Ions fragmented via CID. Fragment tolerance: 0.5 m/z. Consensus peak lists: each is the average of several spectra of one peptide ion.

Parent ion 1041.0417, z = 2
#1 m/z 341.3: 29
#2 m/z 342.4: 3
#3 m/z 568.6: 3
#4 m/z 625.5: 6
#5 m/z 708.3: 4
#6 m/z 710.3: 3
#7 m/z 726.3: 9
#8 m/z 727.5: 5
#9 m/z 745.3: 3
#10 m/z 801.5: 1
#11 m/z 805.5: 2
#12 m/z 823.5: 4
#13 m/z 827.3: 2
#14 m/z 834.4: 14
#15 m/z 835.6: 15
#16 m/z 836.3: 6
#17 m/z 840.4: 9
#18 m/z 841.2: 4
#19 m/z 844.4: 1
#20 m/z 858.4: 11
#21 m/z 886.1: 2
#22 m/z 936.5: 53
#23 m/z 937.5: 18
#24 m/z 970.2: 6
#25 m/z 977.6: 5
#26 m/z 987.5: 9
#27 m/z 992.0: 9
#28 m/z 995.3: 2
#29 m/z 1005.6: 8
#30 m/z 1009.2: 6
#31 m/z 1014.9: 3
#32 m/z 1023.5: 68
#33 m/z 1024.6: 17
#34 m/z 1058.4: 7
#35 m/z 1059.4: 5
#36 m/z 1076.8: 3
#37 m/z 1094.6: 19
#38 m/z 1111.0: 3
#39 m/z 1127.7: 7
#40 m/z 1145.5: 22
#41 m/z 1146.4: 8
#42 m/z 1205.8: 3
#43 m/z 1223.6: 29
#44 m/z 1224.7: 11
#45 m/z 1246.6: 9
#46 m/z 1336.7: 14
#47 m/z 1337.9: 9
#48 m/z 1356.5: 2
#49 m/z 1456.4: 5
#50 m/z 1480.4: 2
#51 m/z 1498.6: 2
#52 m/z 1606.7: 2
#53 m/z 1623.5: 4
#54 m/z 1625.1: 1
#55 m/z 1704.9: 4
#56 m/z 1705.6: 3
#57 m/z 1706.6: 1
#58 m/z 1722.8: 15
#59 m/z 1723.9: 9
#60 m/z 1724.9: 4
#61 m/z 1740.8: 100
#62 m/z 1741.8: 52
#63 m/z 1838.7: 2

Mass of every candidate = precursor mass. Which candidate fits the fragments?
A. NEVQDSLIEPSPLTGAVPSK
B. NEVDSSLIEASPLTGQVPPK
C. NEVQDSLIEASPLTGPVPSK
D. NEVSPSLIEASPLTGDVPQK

B. In terms of matched b and y ions, the counts are 1 for A, 17 for B, 1 for C and 5 for D.

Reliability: 99%
Peak identities:
341.3: y3
625.5: y6
726.3: y7
936.5: y9
1023.5: y10
1094.6: y11
1223.6: y12
1336.7: y13
745.3: b7
858.4: b8
987.5: b9
1058.4: b10
1145.5: b11
1740.8: b17
708.3: y7-H2O
1005.6: y10-H2O
840.4: b8-H2O
1722.8: b17-H2O
937.5: y9 isotope
1024.6: y10 isotope
1059.4: b10 isotope
1146.4: b11 isotope
1224.7: y12 isotope
1723.9: b17-H2O isotope
1741.8: b17 isotope